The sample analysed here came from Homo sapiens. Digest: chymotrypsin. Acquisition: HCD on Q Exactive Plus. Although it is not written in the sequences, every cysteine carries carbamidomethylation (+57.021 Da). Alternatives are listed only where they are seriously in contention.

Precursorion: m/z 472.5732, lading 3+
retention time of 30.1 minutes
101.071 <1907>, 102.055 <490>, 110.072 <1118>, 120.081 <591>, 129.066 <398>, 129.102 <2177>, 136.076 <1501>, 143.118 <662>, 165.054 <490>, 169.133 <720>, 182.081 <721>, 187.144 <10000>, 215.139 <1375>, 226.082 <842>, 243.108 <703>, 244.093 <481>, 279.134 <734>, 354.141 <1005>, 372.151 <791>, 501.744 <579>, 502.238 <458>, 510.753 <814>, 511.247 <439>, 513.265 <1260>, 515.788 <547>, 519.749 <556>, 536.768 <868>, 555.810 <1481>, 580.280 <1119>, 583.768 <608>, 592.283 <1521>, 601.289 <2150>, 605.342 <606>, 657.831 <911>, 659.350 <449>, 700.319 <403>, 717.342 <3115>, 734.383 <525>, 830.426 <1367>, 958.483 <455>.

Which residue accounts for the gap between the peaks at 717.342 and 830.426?
That is a gap of 113.084, so it matches leucine or isoleucine (L/I) (residue mass 113.084).

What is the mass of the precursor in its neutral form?
It comes to 1414.698 Da, via (m/z − 1.00728) × 3.

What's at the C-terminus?
Y, that is, tyrosine.

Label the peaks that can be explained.
182.08 y1 +Y | 580.28 y5 | 717.34 y6 +H | 830.43 y7 +I | 958.48 y8 +Q | 536.77 y9++ +N | 601.29 y10++ +E | 657.83 y11++ +L | 215.14 b2 +TL | 700.32 y6-NH3 | 592.28 y10-H2O++ | 187.14 a2 | 226.08 int EN-H2O | 243.11 int NQ | 244.09 int EN | 354.14 int ENQ-H2O | 372.15 int ENQ | 101.07 Imm-Q | 102.06 Imm-E | 110.07 Imm-H | 136.08 Imm-Y

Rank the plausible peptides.
TLENQIHRGGQY (almost certain, 99%)